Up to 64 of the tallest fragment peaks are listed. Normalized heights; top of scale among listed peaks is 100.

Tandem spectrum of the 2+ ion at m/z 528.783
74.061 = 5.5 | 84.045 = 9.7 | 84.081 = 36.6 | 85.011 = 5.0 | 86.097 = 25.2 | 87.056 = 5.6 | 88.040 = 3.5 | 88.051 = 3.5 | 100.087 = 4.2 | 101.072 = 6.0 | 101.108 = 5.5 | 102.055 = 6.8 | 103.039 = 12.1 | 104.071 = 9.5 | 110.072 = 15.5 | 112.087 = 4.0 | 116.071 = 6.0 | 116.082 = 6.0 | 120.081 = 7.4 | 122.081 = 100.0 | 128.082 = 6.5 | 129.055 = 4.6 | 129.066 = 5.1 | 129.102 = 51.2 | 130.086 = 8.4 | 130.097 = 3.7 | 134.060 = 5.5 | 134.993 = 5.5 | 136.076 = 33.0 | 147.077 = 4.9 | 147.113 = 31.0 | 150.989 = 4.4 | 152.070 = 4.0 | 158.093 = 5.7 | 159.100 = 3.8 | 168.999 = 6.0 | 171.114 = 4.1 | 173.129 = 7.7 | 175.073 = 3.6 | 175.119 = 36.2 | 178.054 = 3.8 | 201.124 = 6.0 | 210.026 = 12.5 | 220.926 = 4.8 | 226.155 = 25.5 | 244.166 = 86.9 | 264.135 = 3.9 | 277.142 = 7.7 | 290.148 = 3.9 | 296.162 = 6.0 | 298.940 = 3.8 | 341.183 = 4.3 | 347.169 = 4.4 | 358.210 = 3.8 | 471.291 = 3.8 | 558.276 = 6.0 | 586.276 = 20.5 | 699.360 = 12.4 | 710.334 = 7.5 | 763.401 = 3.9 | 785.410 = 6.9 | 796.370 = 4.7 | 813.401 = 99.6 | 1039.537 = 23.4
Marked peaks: 147.113 y1 +K | 244.166 y2 +P | 358.210 y3 +N | 471.291 y4 +I | 763.401 y6 +YE | 586.276 b4 | 699.360 b5 +I | 813.401 b6 +N | 129.102 y1-H2O | 130.086 y1-NH3 | 226.155 y2-H2O | 341.183 y3-NH3 | 277.142 b2-NH3 | 796.370 b6-NH3 | 558.276 a4 | 785.410 a6 | 84.045 Imm-E-H2O | 84.081 Imm-K-NH3 | 86.097 Imm-L/I | 87.056 Imm-N | 101.108 Imm-K | 102.055 Imm-E | 110.072 Imm-H | 112.087 Imm-R-NH3 | 136.076 Imm-Y
What it could be: {"HRYEINPK": "99%"}
Formula: C47H73N15O13
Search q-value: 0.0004
Precursor neutral mass: 1055.551 Da

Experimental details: The study's record names Chlamydomonas reinhardtii and Saccharomyces cerevisiae. Sample details: material: cell lysate; medium: full medium with 2% glucose; extract: GFP-Trap co-immunoprecipitation, on-bead tryptic digest. For digestion, trypsin was used. For these measurements the instrument was Q Exactive HF. Processing: isotope clusters collapsed and converted to charge 1; other peaks left as measured.